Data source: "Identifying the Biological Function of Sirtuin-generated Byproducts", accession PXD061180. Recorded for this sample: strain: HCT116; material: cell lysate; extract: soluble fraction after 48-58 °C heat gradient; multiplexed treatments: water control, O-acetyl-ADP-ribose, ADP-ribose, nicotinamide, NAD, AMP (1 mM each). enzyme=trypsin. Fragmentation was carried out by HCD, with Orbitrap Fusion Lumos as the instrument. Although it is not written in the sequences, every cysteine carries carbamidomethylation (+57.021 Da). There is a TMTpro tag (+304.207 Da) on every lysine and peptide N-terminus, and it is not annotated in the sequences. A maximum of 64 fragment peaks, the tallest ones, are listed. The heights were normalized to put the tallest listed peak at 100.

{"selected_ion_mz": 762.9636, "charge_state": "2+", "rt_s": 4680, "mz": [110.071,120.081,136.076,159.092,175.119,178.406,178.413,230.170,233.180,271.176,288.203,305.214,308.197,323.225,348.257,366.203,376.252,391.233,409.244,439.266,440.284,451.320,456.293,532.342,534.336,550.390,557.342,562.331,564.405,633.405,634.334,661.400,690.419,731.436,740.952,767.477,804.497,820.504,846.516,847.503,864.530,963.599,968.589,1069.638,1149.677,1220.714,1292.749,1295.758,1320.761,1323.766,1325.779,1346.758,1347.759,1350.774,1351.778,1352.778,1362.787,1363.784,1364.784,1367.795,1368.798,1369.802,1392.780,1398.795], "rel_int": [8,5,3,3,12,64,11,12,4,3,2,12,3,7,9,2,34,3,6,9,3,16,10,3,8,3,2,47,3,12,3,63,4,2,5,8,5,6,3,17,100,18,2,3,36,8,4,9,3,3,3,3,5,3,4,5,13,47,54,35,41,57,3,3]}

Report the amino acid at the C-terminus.
Arginine, symbol R.

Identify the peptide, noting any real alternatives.
AWVPPLTPALR (confidence 99%)

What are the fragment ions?
864.53 [y8], 661.40 [b3], 562.33 [b2], 1149.68 [y10], 376.25 [b1], 963.60 [y9], 847.50 [y8-NH3], 175.12 [y1], 633.41 [a3], 305.21 [whole tag], 456.29 [y4], 439.27 [y4-NH3], 348.26 [a1], 767.48 [y7], 534.34 [a2], 409.24 [internal-PPLT], 159.09 [Imm-W], 308.20 [internal-PPL], 846.52 [y8-H2O], 1069.64 [b7], 271.18 [y2-NH3], 288.20 [y2], 557.34 [y5], 968.59 [b6]

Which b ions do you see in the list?
b1, b2, b3, b6 and b7.

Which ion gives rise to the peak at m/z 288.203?
For m/z 288.203, the assignment is y2: the last 2 residues (LR), charge 1+.

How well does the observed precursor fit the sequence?
Using the theoretical m/z of 762.9647, one obtains an error of -1.5 ppm.